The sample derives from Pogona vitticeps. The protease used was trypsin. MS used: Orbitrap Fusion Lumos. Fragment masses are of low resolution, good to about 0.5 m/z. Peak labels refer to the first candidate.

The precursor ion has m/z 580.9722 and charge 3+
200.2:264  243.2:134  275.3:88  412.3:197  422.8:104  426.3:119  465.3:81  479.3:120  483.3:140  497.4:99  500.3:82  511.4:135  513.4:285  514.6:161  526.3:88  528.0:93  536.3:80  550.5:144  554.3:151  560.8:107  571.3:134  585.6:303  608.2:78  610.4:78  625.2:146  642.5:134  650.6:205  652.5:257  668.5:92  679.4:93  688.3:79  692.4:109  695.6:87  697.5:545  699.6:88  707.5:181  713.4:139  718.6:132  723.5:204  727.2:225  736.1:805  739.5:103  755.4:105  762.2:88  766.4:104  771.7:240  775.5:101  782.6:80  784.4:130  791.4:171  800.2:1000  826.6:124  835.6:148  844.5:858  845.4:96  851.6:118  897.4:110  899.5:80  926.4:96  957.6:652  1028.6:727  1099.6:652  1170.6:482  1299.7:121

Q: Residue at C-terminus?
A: Lysine (K).

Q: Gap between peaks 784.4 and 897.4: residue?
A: The interval measures 113.0 and matches leucine or isoleucine (L/I), residue mass 113.1.

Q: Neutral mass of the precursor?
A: The value is 1739.895 Da, the product of (m/z − 1.00728) and 3.

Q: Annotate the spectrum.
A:
b3 or y2-H2O: 200.2
a4: 243.2
y3: 275.3
y4: 412.3
y8++: 422.8
y9++: 479.3
y5: 513.4
y11++: 550.5
b7-NH3: 554.3
b7: 571.3
y12++: 585.6
y13++: 650.6
y7: 697.5
y14++: 707.5
b9: 713.4
y15++: 736.1
b10-H2O: 766.4
y16++: 771.7
b10: 784.4
y17++: 800.2
y18-H2O++ or y8-H2O: 826.6
y18++: 835.6
y8: 844.5
y8 isotope: 845.4
b11: 897.4
y9: 957.6
y10: 1028.6
y11: 1099.6
y12: 1170.6
y13: 1299.7

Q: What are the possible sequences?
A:
1. AAGAGNEAAALFLATHGAK - very high